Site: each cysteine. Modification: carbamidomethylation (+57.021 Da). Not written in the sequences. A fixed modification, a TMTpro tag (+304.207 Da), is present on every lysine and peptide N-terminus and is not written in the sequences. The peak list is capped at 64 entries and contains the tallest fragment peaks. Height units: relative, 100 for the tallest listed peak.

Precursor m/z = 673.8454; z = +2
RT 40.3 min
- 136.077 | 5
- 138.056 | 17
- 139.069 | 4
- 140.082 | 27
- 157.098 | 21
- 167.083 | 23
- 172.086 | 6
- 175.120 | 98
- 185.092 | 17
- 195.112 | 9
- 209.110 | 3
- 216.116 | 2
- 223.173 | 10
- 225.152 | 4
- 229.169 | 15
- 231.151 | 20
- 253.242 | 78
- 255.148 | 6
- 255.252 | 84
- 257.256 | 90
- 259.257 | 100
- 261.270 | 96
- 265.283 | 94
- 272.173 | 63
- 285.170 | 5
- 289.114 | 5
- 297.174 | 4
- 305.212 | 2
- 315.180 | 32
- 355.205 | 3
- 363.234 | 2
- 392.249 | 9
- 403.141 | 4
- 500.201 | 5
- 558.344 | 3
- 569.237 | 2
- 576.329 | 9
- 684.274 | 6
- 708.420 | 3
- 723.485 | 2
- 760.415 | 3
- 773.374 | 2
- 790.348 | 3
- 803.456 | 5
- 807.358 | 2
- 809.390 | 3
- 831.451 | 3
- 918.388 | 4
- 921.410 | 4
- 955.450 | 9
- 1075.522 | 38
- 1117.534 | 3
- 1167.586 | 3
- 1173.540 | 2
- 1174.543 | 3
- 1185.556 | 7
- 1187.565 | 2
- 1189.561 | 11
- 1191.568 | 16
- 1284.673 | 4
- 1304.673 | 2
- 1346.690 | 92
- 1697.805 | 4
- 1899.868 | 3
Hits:
* SPSPSAEDPR (prob. 99%)
Mods: only the fixed ones
Monoisotopic mass: 1345.6798 Da
Error: -2.7 ppm
Explained intensity: 28%
Cleavages seen: 6 of 9
Neutral mass: 1345.676 Da
Explained peaks:
- y1, 175.12
- y2, 272.17
- y9, 955.45
- b1, 392.25
- b3, 576.33
- b5, 760.42
- b6, 831.45
- b8, 1075.52
- y2-NH3, 255.15
- a6, 803.46
- prec, 1346.69
- tag ion, 305.21

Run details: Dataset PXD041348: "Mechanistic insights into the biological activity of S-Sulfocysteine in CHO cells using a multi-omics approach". Organism: Cricetulus griseus. Conditions of this sample: run type: fraction series; strain: CHO-K1 GS; material: cells; extract: tryptic peptides, high pH reversed-phase fraction; fraction: fraction 1. Proteins were proteolysed with trypsin. Tandem mass spectra were obtained on timsTOF Pro.